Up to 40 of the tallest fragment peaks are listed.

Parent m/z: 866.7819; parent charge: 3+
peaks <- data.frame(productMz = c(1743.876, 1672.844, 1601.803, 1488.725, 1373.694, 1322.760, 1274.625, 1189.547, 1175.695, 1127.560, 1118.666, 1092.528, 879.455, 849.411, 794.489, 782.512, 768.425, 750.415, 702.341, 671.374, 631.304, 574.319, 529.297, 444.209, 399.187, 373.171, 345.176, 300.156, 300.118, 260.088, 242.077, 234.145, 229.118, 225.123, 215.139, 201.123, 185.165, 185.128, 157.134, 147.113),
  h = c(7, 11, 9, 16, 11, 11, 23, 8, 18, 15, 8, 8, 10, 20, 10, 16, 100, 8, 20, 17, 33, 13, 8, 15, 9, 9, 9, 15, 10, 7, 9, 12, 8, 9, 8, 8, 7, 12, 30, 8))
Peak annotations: y1 +K (147.113), y2 +S (234.145), y5 +PKD (574.319), y6 +P (671.374), y7 +P (768.425), y10 +TEE (1127.560), y11 +F (1274.625), y12 +V (1373.694), y13 +D (1488.725), y14 +L (1601.803), y15 +A (1672.844), y16 +A (1743.876), b2 +AL (185.128), b3 +D (300.156), b5 +SG (444.209), y7-H2O (750.415), y8-H2O (879.455), a2 (157.134), internal LD-CO (201.123), internal LD (229.118), internal DSG-H2O (242.077), internal DSG (260.088), internal LDSG (373.171)
Possible sequences: {"ALDSGIVAQAALDVFTEEPPPKDSK": 0.99}
Theoretical neutral mass: 2597.3225 Da
Error: +0.5 ppm
Matched intensity: 64%
Bond coverage: 15 of 24
Protein: D-3-phosphoglycerate dehydrogenase (KK1_008047, A0A151U7Q0)
Location: 292-316
Precursor neutral mass: 2597.324 Da
Order not fixed by the main ion series: A1-L2, S4-G5, I6-Q9, T16-E18, P21-D23

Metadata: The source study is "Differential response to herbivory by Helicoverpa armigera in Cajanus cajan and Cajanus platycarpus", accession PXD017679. organism=Cajanus cajan. Digest: trypsin. Which instrument? Q Exactive HF.